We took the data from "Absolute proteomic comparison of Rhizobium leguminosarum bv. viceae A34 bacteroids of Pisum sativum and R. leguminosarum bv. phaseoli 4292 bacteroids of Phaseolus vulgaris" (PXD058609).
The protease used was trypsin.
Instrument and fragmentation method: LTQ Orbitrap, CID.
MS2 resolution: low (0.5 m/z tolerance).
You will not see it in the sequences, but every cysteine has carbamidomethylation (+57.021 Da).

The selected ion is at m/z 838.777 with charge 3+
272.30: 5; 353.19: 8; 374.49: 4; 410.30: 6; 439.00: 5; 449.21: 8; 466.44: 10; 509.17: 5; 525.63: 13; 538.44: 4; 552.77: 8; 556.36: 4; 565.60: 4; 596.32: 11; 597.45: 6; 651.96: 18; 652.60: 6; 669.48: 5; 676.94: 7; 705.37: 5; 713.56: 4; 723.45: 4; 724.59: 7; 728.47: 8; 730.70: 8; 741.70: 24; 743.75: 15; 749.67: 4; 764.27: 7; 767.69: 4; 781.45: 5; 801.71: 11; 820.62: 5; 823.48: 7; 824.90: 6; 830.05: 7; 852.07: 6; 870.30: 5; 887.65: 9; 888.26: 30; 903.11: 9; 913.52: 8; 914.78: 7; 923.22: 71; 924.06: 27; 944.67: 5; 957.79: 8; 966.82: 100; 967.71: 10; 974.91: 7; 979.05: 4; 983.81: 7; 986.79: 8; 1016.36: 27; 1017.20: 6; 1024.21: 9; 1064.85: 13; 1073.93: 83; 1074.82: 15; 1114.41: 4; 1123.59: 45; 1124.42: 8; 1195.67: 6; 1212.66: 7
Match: VGIVDVSAATDIAGSDFDAGKPIAPK
Confidence: 90%
Alternatives: none found
Mods: none
Molecular formula: C111H180N28O38
Theoretical neutral mass: 2513.3013 Da
Matched intensity: 46%
Backbone bonds with an ion: 11 of 25
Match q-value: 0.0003
Precursor neutral mass: 2513.309 Da
Order not shown by the fragments: V1-V4, D11-A13, G14-D18, G20-K21, P22-K26
Identified fragments: 410.30 (y4-18), 525.63 (y5), 651.96 (y13^2+), 723.45 (b8-18), 781.45 (y8), 801.71 (y16^2+), 852.07 (y17^2+), 887.65 (y18^2+), 903.11 (b19^2+), 913.52 (b10), 923.22 (y19^2+), 966.82 (y20^2+), 1016.36 (y21^2+), 1073.93 (y22^2+), 1212.66 (b13)